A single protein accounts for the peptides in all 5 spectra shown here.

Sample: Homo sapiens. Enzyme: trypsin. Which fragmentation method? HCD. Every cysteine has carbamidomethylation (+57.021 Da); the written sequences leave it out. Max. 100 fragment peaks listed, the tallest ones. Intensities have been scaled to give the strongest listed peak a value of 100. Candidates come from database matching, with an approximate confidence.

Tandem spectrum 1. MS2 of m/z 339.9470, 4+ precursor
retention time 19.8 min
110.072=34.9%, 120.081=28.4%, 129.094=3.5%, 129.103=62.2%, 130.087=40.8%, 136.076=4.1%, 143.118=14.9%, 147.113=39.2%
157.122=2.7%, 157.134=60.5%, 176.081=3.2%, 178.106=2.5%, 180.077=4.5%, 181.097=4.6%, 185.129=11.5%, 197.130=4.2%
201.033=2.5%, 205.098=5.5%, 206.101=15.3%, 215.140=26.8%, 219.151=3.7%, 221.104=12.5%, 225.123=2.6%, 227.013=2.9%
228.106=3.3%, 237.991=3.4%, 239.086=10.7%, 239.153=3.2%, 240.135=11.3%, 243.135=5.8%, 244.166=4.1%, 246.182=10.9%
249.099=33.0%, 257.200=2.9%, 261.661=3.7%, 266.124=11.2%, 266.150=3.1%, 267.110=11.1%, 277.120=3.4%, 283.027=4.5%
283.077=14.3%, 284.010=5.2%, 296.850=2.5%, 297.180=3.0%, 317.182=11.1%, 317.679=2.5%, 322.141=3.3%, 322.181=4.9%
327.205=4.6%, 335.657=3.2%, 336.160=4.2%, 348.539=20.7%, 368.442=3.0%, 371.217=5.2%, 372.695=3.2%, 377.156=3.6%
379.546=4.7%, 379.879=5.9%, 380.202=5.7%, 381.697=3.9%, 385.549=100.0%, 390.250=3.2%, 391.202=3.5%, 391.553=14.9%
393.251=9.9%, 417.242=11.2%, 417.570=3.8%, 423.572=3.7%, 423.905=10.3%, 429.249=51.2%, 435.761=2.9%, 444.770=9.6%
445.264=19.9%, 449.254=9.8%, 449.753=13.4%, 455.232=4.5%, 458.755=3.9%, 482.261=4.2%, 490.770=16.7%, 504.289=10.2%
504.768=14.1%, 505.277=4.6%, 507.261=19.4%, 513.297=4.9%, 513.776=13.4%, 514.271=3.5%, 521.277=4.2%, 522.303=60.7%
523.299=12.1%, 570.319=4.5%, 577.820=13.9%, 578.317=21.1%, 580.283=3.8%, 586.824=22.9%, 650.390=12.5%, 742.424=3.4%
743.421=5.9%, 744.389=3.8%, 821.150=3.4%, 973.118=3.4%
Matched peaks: 110.072: immonium H, 120.081: immonium F, 129.103: y1-H2O, 130.087: y1-NH3, 147.113: y1, 157.134: a2, 185.129: b2, 197.130: y3++, 215.140: int(LE-CO), 225.123: int(LE-H2O), 243.135: int(LE), 246.182: y2, 249.099: int(EH-H2O), 257.200: int(KK), 266.124: int(HQ), 267.110: int(EH), 277.120: int(EF), 317.182: y5-NH3++, 322.181: b8+++, 348.539: y8+++, 391.553: y9+++, 393.251: y3, 429.249: y10+++, 444.770: y7-H2O++, 445.264: y7-NH3++, 513.297: y8-H2O++, 522.303: y8++, 577.820: y9-H2O++, 578.317: y9-NH3++, 586.824: y9++, 650.390: y5
Likeliest peptide: ALEHQKKEFVK
Probability correct: 99%

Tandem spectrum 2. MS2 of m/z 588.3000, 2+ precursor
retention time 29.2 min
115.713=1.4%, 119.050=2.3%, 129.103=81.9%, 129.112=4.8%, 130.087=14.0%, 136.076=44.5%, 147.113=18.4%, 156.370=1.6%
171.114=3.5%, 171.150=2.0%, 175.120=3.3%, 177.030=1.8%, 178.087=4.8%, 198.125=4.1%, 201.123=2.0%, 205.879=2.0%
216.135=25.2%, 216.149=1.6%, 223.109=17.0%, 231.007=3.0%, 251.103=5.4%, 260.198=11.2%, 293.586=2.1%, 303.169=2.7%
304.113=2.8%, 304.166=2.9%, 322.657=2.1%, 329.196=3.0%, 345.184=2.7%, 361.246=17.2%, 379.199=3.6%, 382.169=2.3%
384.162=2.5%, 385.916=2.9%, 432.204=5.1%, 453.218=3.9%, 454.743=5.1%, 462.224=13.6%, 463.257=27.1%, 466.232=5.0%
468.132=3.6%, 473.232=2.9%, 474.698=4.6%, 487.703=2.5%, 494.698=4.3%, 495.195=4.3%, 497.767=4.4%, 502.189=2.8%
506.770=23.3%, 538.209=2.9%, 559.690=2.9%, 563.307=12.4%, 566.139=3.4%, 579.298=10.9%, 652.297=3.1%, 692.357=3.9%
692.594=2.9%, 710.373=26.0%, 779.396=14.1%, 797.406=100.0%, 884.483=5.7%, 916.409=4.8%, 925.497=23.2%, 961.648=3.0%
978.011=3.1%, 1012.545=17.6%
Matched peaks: 129.103: y1-H2O, 130.087: y1-NH3, 136.076: immonium Y, 147.113: y1, 198.125: int(SK-H2O), 216.135: int(SK), 223.109: a2, 251.103: b2, 260.198: y2, 303.169: int(SKS), 304.113: int(SDT), 361.246: y3, 379.199: b3, 454.743: y8-NH3++, 463.257: y8++, 466.232: b4, 497.767: y9-H2O++, 506.770: y9++, 563.307: y5, 579.298: parent-H2O++, 692.357: y6-H2O, 710.373: y6, 779.396: y7-H2O, 797.406: y7, 916.409: b8, 925.497: y8, 1012.545: y9
Likeliest peptide: YSKSFSDTLK
Probability correct: 90%

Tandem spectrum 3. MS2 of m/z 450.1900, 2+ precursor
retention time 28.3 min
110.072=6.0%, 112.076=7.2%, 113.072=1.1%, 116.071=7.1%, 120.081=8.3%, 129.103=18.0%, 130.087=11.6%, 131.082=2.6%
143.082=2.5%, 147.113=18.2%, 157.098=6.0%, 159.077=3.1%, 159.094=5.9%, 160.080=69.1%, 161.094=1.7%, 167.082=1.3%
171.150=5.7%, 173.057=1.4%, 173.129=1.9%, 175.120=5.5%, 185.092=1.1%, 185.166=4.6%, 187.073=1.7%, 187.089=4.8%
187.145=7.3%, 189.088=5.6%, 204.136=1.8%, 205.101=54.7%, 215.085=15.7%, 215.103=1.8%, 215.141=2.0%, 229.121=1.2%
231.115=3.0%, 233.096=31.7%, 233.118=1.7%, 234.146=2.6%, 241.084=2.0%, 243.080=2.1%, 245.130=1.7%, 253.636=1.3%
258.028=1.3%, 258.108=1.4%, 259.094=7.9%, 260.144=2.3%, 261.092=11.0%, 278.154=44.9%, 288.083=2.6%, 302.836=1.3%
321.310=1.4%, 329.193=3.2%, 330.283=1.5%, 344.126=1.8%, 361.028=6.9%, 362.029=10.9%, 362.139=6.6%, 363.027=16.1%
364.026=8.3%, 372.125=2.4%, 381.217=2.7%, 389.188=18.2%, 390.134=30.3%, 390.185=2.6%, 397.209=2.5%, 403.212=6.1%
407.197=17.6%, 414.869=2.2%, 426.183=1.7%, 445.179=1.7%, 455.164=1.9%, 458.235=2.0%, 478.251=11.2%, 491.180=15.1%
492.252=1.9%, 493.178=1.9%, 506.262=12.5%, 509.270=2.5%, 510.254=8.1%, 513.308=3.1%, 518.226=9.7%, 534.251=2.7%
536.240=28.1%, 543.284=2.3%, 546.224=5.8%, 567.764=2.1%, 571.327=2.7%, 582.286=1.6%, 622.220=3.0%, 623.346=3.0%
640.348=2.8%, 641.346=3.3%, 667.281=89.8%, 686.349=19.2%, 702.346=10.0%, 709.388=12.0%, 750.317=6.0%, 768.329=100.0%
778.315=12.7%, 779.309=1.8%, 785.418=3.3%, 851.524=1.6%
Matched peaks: 129.103: y1-H2O, 130.087: y1-NH3, 147.113: y1, 205.101: a2, 215.085: b2-H2O, 233.096: b2, 241.084: int(EE-H2O), 243.080: int(ME-H2O), 259.094: int(EE), 260.144: y2-H2O, 261.092: int(ME), 278.154: y2, 344.126: int(TME-H2O), 362.139: int(TME), 372.125: int(MEE-H2O), 389.188: y3-H2O, 390.134: int(MEE), 407.197: y3, 491.180: int(TMEE), 493.178: b4, 518.226: y4-H2O, 536.240: y4, 622.220: b5, 667.281: y5, 750.317: y6-H2O, 768.329: y6
Likeliest peptide: MTMEEMK
Probability correct: 99%

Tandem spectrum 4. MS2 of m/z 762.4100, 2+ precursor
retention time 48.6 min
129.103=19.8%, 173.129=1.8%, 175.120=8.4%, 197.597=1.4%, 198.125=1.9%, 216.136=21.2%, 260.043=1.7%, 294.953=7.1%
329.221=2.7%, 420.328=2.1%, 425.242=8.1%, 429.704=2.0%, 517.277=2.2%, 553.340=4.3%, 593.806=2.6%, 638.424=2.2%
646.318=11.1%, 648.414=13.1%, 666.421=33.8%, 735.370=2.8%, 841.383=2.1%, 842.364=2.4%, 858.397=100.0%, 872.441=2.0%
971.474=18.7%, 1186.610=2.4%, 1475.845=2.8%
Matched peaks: 175.120: y1, 198.125: int(SK-H2O), 216.136: int(SK), 329.221: int(LSK), 425.242: b4, 429.704: y7++, 517.277: y4, 553.340: b5, 593.806: y10++, 638.424: a6, 646.318: y5, 648.414: b6-H2O, 666.421: b6, 858.397: y7, 971.474: y8, 1186.610: y10
Likeliest peptide: (pyro)-QILSKIPDEINDR
Probability correct: 99%

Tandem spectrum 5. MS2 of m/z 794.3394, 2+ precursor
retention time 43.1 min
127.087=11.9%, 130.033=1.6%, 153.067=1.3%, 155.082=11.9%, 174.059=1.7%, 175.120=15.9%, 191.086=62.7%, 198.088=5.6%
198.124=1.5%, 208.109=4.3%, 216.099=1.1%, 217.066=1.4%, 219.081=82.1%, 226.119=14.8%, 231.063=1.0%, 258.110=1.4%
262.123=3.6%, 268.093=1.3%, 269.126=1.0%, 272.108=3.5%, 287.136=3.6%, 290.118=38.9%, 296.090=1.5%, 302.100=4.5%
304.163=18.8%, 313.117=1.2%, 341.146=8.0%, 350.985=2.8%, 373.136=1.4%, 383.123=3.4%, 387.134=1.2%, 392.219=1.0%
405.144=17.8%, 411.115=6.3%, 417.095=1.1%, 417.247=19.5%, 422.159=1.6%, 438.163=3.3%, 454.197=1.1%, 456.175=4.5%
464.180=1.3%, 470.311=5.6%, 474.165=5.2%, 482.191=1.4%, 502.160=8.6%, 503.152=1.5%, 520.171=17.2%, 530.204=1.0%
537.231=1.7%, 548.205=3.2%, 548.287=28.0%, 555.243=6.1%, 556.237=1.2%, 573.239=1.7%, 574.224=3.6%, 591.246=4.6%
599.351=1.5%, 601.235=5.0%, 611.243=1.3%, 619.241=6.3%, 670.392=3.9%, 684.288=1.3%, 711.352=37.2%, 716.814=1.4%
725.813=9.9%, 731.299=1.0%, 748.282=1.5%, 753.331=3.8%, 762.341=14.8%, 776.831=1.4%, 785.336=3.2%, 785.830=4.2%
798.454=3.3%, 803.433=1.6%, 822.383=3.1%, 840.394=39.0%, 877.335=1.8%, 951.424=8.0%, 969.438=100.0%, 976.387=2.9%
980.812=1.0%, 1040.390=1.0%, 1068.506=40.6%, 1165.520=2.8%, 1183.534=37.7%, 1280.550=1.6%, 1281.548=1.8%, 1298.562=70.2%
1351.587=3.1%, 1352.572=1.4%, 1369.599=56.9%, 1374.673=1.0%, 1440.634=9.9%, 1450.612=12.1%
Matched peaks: 155.082: b2-CH4SO, 175.120: y1, 191.086: a2, 219.081: b2, 226.119: b3-CH4SO, 231.063: int(DD), 258.110: int(AAD), 262.123: a3, 272.108: b3-H2O, 287.136: y2-NH3, 290.118: b3, 302.100: int(ADD), 304.163: y2, 341.146: b4-CH4SO, 373.136: int(AADD), 387.134: b4-H2O, 405.144: b4, 417.247: y3, 422.159: int(EEY), 456.175: b5-CH4SO, 502.160: b5-H2O, 520.171: b5, 548.287: y4, 555.243: b6-CH4SO, 591.246: a6, 601.235: b6-H2O, 619.241: b6, 684.288: b7-CH4SO, 711.352: y5, 748.282: b7, 762.341: parent-CH4SO++, 785.336: parent-H2O++, 785.830: parent-NH3++, 822.383: y6-H2O, 840.394: y6, 877.335: b8, 951.424: y7-H2O, 969.438: y7, 976.387: b9-CH4SO, 1040.390: b9, 1068.506: y8, 1165.520: y9-H2O, 1183.534: y9, 1280.550: y10-H2O, 1281.548: y10-H2O isotope, 1298.562: y10, 1351.587: y11-H2O, 1352.572: y11-NH3, 1369.599: y11, 1440.634: y12
Likeliest peptide: M(ox)AADDVEEYMIER
Probability correct: 99%

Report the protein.
Programmed cell death protein 10 (PDCD10, Q9BUL8).

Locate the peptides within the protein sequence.
MTMEEMK (3-9), MAADDVEEYMIER (83-95), QILSKIPDEINDR (112-124), ALEHQKKEFVK (159-169), YSKSFSDTLK (170-179).

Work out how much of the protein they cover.
They cover 25% of the protein, 54 of its 212 residues.